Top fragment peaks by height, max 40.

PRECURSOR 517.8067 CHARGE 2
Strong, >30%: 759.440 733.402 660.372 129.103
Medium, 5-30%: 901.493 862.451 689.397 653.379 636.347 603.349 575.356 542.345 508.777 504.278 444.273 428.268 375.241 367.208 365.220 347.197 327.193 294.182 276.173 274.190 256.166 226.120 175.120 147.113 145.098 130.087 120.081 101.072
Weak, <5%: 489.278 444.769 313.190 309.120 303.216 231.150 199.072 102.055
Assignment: FKVGVTEVR
Certainty: near certain, 99%
PTMs: none; Error: +6.6 ppm; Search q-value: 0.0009; Source protein: Large ribosomal subunit protein uL23 (rplW, A0A8S0VVV5); Position in protein: 47-55; Precursor neutral mass: 1033.599 Da
Marked peaks: Imm-E 102.055 | Imm-F 120.081 | y1 175.120 | int(VGV) 256.166 | y2 274.190 | b2 276.173 | b3 375.241 | y8^2 444.273 | y4 504.278 | y5 603.349 | y6 660.372 | y7 759.440

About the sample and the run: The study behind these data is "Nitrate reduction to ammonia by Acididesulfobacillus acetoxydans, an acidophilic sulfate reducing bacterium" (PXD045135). organism=Acididesulfobacillus acetoxydans. The sample: strain: DSM 29876; material: cells; medium: anoxic basal medium with glycerol and yeast extract; time: mid-exponential phase; treatment: sulfate as electron acceptor (20 mM sulfate). For digestion, trypsin was used. Spectra were recorded on Orbitrap Exploris 480 using HCD fragmentation.